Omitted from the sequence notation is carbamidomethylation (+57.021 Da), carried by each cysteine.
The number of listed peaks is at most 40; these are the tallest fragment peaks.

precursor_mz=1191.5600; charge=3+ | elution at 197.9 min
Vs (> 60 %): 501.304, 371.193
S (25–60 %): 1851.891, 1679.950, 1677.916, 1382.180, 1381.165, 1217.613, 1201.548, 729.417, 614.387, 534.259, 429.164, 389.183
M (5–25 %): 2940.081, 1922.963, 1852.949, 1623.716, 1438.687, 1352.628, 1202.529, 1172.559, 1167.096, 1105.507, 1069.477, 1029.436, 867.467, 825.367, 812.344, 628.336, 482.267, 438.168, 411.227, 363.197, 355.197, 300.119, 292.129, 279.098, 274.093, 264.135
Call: LEQYYDPSDEPIAEAPFKFDMELDDLPKEK (90%)
Modified residues: none | Species: Homo sapiens | Observed mass: 3571.658 Da | Order not fixed by the main ion series: L1-Q3, P7-E10, P11-E14, A15-D20, M21-D24, P27-K30
Peak assignments: internal QY-CO (264.135) | internal YD (279.098) | internal QY (292.129) | internal DPS (300.119) | internal PKE (355.197) | b_3+ (371.193) | internal EPIA (411.227) | internal PSDE (429.164) | y_4+ (501.304) | b_4+ (534.259) | y_5+ (614.387) | y_6+ (729.417) | b_6+ (812.344) | y_20++ (1167.096) | y_10+ (1217.613) | y_24++ (1381.165) | y_25++ (1438.687) | y_16+ (1922.963)

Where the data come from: The specimen is from Homo sapiens. Sample details: material: colon mucosa biopsy (sigmoid); clinical group: ulcerative colitis (non-inflamed tissue); method: nanoLC C18, Q Exactive Plus, positive DDA, label-free. Fragmentation method: HCD.